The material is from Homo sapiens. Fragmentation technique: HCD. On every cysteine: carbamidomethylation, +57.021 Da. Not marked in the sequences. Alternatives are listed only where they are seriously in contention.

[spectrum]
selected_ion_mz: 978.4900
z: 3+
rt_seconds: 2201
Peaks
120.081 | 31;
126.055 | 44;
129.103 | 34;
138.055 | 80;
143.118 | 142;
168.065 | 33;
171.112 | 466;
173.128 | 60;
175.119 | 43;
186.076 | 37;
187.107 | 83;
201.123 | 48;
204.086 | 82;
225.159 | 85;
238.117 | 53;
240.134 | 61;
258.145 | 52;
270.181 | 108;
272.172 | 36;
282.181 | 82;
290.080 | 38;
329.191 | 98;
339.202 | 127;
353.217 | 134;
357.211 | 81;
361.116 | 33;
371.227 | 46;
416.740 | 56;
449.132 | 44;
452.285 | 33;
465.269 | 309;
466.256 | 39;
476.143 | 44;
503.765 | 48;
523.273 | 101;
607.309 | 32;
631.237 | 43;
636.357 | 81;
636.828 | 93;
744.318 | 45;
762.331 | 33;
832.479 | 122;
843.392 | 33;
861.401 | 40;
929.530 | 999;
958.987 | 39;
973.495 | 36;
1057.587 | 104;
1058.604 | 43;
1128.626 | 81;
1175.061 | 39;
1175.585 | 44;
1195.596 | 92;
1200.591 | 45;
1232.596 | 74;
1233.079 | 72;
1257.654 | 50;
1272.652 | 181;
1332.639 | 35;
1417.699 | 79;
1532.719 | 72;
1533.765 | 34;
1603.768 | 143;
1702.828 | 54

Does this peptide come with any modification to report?
Yes, this peptide carries oxidation on M9.

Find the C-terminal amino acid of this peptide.
Arginine, written R.

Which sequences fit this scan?
VAVSIDGEM[Oxidation]VTLVADCEAQPPVLGHGPR
Estimated probability: 99%

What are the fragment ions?
143.118: a2, 171.112: b2, 173.128: internal-SI-CO, 175.119: y1, 187.107: internal-VS, 201.123: internal-SI, 240.134: internal-AVS-H2O, 258.145: internal-AVS, 270.181: b3, 272.172: y2, 290.080: internal-CE, 329.191: y3, 339.202: b4-H2O, 357.211: b4, 361.116: internal-CEA, 371.227: internal-AVSI, 416.740: y8++, 449.132: internal-DGEM[Oxidation], 452.285: b5-H2O, 465.269: y9++, 466.256: y4, 476.143: internal-ADCE, 523.273: y5, 636.357: y6, 832.479: y8, 929.530: y9, 958.987: y18++, 1057.587: y10, 1128.626: y11, 1175.061: y22++, 1332.639: y25++, 1417.699: y13, 1532.719: y14, 1603.768: y15, 1702.828: y16

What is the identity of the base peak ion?
Ion y9 is the peak at m/z 929.530: the last 9 residues (PPVLGHGPR), charge 1+.

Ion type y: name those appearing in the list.
y1, y2, y3, y4, y5, y6, y8, y9, y10, y11, y13, y14, y15, y16, y18, y22 and y25.

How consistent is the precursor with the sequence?
The calculated value is m/z 978.4880, and the resulting error is +2.0 ppm.

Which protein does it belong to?
Collagen alpha-3(V) chain (COL5A3, P25940), residues 150 to 177.